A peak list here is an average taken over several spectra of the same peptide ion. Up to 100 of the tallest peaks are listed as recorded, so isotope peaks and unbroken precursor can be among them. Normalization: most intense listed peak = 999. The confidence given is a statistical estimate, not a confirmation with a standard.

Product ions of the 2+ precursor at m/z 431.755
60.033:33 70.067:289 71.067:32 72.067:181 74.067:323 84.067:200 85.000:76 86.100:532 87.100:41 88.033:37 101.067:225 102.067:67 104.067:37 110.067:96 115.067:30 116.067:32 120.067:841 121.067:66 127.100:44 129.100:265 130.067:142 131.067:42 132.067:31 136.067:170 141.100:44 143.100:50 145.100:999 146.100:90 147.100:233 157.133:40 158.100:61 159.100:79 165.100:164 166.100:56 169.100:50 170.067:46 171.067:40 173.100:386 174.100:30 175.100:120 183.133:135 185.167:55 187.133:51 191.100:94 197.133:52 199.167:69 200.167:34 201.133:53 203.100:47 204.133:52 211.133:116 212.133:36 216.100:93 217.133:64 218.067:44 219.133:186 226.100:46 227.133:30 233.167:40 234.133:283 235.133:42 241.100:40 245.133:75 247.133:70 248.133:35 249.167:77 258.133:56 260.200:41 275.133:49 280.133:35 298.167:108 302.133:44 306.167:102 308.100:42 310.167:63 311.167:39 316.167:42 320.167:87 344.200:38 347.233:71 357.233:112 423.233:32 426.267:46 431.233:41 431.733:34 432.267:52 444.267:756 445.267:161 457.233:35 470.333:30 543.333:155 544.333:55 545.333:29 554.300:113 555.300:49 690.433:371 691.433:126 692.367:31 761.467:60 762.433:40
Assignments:
* 70.07 = imm P
* 86.10 = imm L/I
* 145.10 = a2
* 173.10 = b2
* 174.10 = b2 M+1
* 320.17 = b3
* 344.20 = FVP internal
* 347.23 = y3
* 423.23 = p-NH3 2+
* 426.27 = y4-H2O
* 444.27 = y4
* 445.27 = y4 M+1
* 543.33 = y5
* 544.33 = y5 M+1
* 545.33 = y5 M+2
* 690.43 = y6
* 691.43 = y6 M+1
* 761.47 = y7
Top candidate: TAFVPLSK
Certainty: 0.98
Mods: none; Chemical formula: C41H67N9O11; Monoisotopic mass: 861.4960 Da; Share of listed intensity explained: 37%; Stretches of unproven order: L6-K8

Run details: The sample was obtained from Rattus norvegicus. These are CID spectra.